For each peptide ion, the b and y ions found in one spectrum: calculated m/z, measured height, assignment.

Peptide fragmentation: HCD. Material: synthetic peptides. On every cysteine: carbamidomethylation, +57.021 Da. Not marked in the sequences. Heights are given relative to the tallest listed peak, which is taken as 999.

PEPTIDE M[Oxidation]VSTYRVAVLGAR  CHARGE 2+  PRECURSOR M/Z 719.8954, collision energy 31
175.119 [999] y1
247.111 [242] b2
303.178 [181] y3
416.262 [168] y4
553.327 [151] y10++
586.367 [262] y6
597.321 [99] b11++
646.378 [134] y12++
685.436 [242] y7
924.461 [146] b8
1023.529 [182] b9
1264.672 [115] b12

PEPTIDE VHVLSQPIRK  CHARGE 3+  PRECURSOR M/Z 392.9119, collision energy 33
147.113 [350] y1
237.135 [613] b2
257.179 [177] y4++
303.214 [87] y2
336.203 [410] b3
416.298 [129] y3
449.287 [136] b4
513.351 [999] y4
536.319 [77] b5
728.441 [165] y6
841.525 [68] y7

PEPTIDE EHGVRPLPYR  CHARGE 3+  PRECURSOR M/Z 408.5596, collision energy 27
175.119 [44] y1
218.121 [10] y3++
267.109 [74] b2
290.154 [6] b5++
323.190 [8] y5++
324.130 [6] b3
338.182 [9] y2
395.222 [6] b7++
401.240 [56] y6++
423.199 [1] b4
435.235 [121] y3
443.748 [4] b8++
450.774 [56] y7++
479.285 [999] y8++
525.280 [4] b9++
547.815 [48] y9++
548.319 [36] y4
579.300 [2] b5
645.372 [77] y5
789.437 [2] b7
801.473 [3] y6

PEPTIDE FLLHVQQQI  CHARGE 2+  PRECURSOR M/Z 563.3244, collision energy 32
132.102 [420] y1
260.160 [114] y2
261.160 [518] b2
369.719 [143] b6++
433.748 [335] b7++
497.777 [69] b8++
511.303 [551] b4
610.371 [713] b5
738.430 [999] b6
865.489 [59] y7
866.488 [619] b7
994.547 [206] b8

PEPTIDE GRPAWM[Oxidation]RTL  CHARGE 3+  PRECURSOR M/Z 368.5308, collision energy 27
132.102 [887] y1
214.130 [358] b2
284.653 [92] b5++
311.183 [64] b3
382.220 [999] b4
389.251 [466] y3
436.221 [76] b7++
536.286 [939] y4
568.299 [168] b5
722.365 [115] y5

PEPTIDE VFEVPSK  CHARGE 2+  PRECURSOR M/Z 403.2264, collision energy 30
147.113 [293] y1
234.145 [71] y2
247.144 [101] b2
331.198 [999] y3
376.187 [71] b3
430.266 [150] y4
559.309 [188] y5
706.377 [313] y6

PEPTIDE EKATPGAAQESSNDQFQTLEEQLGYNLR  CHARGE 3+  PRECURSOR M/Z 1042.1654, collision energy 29
175.119 [202] y1
258.145 [79] b2
288.203 [105] y2
329.182 [149] b3
402.246 [342] y3
430.230 [255] b4
565.309 [155] y4
622.331 [999] y5
655.341 [71] b7
693.810 [65] b14++
726.378 [105] b8
735.415 [408] y6
757.840 [118] b15++
831.374 [162] b16++
854.437 [87] b9
863.473 [322] y7
895.403 [111] b17++
945.927 [119] b18++
983.479 [95] b10
992.516 [451] y8
1070.511 [64] b11
1121.559 [785] y9
1131.511 [77] b21++
1157.543 [59] b12
1234.643 [407] y10
1271.586 [73] b13
1335.690 [512] y11
1348.133 [110] y24++
1386.613 [102] b14
1463.749 [289] y12
1514.672 [97] b15
1610.817 [149] y13
1661.740 [86] b16
1789.799 [77] b17